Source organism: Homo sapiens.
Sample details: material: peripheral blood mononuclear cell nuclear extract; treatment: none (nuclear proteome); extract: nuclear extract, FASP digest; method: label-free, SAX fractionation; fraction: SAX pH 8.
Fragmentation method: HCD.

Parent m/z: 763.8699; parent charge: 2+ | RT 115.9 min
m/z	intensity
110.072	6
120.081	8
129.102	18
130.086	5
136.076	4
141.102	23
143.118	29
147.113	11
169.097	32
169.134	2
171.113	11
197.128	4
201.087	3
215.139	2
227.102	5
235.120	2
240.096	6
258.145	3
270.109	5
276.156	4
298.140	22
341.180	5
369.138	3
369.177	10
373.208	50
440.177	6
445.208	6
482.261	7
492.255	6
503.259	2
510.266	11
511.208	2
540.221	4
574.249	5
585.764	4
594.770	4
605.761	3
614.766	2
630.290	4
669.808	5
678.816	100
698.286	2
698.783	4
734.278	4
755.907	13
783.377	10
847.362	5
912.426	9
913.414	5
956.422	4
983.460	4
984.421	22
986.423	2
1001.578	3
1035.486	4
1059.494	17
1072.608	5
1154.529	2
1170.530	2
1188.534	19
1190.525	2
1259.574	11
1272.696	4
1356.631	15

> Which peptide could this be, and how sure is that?
AVPAEFEC(+57.02)IHPEK (prob. 0.99)

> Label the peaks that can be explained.
H immonium (110.072); F immonium (120.081); y1-H2O (129.102); y1-NH3 (130.086); int. PA-CO (141.102); a2 (143.118); y1 (147.113); int. PA (169.097); int. VP-CO (169.134); b2 (171.113); int. VP (197.128); int. AE (201.087); int. PE (227.102); int. HP (235.120); y2-H2O (258.145); y2 (276.156); int. PAE (298.140); y3 (373.208); int. PAEF (445.208); y4-H2O (492.255); y4 (510.266); int. EC(+57.02)IH (540.221); int. PAEFE (574.249); y9-H2O 2+ (585.764); y9 2+ (594.770); y10 2+ (630.290); y11-H2O 2+ (669.808); y11 2+ (678.816); int. PAEFEC(+57.02) (734.278); y6 (783.377); y7 (912.426); y8 (1059.494); b10 (1154.529); y9-H2O (1170.530); y9 (1188.534); y10 (1259.574); y11 (1356.631)

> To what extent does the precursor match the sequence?
That is an error of +1.1 ppm, since the calculated m/z is 763.8690.